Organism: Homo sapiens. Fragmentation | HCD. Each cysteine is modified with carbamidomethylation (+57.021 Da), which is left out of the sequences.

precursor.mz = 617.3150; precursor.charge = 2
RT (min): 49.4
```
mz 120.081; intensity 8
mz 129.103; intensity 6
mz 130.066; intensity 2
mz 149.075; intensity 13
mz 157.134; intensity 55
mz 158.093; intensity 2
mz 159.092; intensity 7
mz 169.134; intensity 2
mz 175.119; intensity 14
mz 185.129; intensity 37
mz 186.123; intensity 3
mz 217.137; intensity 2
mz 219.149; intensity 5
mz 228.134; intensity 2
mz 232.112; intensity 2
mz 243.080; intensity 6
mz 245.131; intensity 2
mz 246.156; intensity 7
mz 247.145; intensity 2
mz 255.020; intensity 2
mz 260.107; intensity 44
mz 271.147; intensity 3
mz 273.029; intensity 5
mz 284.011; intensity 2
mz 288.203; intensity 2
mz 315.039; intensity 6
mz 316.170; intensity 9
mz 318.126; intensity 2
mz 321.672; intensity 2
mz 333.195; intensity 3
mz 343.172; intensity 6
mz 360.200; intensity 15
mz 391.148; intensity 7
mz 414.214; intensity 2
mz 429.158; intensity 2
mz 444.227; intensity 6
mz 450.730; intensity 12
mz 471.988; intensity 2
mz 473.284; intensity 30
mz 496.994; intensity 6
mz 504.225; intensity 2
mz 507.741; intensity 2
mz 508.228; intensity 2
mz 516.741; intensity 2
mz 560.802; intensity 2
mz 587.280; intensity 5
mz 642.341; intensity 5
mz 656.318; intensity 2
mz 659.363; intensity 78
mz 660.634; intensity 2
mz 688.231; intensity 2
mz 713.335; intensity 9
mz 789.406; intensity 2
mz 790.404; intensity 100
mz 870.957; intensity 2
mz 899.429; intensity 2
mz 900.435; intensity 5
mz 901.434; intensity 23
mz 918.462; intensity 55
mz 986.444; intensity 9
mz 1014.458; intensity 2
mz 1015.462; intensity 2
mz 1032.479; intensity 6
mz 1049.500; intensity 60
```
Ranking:
- AIMQMWLNAR, 99%
Elemental formula: C54H88N16O13S2 | Monoisotopic mass: 1232.6158 Da | Explained intensity: 80% | Bonds covered: 8 of 9 | Protein: Plasmalemma vesicle-associated protein (PLVAP, Q9BX97) | Species: Homo sapiens | Residues the ladder does not order: A1-I2
Labelled peaks:
790.404 y6
659.363 y5
1049.500 y8
918.462 y7
157.134 a2
260.107 int. MQ
185.129 b2
473.284 y4
901.434 y7-NH3
360.200 y3
175.119 y1
316.170 b3
246.156 y2
391.148 int. MQM
159.092 Imm-W
444.227 b4
343.172 y3-NH3
1032.479 y8-NH3
642.341 y5-NH3
516.741 y8-NH3²⁺
318.126 int. MW
414.214 int. WLN
232.112 int. MQ-CO
228.134 int. LN
321.672 y5-NH3²⁺
245.131 int. IM
217.137 int. IM-CO
158.093 y1-NH3